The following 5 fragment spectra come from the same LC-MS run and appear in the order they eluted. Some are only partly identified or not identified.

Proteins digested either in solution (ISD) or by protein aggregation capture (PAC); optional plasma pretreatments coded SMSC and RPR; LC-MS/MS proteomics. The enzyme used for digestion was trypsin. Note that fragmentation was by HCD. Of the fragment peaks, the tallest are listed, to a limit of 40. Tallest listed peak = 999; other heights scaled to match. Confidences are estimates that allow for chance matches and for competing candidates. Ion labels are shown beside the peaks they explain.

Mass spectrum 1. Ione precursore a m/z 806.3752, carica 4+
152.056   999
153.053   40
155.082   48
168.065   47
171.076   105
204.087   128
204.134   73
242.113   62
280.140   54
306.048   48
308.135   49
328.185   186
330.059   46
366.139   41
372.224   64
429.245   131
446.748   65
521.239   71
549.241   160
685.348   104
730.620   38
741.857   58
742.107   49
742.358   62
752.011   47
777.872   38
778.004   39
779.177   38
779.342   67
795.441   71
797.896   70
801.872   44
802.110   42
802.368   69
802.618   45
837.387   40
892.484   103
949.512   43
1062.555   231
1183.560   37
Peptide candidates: no reliable match

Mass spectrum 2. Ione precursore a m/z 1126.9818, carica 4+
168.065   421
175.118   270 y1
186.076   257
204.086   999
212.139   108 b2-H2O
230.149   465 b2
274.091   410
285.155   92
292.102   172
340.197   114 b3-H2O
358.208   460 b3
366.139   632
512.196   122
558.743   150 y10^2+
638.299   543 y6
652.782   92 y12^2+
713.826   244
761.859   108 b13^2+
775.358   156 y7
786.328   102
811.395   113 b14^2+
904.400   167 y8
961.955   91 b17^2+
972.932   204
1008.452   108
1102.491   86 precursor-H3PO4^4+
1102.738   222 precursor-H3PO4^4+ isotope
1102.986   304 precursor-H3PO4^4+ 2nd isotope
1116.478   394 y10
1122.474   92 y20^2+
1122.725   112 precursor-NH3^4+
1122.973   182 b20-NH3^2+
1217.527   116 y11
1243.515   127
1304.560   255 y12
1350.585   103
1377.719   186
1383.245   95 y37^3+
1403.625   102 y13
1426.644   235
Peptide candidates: {"TKQPQENTTHVEEVTEAGDS[+79.9663]EGEQSYFVSTPDEHPGGHDR": "50%", "TKQPQENTTHVEEVTEAGDSEGEQS[+79.9663]YFVSTPDEHPGGHDR": "25%"}
The fragments leave the site open.

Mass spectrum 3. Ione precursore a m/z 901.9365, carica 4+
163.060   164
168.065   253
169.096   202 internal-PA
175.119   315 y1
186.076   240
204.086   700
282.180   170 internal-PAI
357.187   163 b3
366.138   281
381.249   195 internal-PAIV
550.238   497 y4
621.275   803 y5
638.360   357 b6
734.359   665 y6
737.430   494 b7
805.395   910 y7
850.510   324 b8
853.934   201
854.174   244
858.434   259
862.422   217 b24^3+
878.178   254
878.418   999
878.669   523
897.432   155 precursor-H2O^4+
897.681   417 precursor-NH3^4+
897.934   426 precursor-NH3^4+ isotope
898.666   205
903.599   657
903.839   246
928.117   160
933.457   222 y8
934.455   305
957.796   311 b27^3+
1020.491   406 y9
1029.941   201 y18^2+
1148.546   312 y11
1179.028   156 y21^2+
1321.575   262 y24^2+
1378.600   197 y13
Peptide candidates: {"KNNPAIVIIGNNGQIHYDHQN[+0.9840]DGASQALASC[+57.0215]QR": "95%"}

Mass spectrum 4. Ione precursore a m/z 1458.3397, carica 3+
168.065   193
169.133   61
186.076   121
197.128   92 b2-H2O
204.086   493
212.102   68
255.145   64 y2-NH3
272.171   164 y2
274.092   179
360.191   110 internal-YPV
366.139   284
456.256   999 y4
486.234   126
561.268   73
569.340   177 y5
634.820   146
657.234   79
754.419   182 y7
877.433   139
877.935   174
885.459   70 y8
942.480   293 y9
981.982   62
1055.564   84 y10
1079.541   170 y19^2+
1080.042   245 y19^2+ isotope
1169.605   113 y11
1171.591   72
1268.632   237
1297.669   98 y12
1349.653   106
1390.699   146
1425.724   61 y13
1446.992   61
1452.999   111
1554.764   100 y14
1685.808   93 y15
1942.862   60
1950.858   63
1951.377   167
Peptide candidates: {"TLTQNTQYNDAEDEGGP[+15.9949]NSYPVYLMEQQNLGMGQIPSPR picked at isotope +1": "85%"}

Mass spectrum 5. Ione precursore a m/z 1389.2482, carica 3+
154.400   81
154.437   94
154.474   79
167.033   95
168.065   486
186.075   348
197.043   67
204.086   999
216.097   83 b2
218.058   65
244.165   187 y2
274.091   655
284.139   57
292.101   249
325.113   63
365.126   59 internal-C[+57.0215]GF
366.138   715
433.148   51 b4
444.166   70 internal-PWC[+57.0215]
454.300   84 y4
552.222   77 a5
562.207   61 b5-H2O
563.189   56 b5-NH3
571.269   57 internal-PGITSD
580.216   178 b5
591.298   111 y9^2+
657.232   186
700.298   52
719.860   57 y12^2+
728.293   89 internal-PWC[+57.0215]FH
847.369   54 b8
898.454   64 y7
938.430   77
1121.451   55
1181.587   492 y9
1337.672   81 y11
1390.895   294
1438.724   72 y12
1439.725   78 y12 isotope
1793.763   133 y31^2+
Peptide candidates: {"TNC[+57.0215]GFPGITSDQC[+57.0215]FDN[+0.9840]GC[+57.0215]C[+57.0215]FDSSVTGVPWC[+57.0215]FHPLPK": "70%"}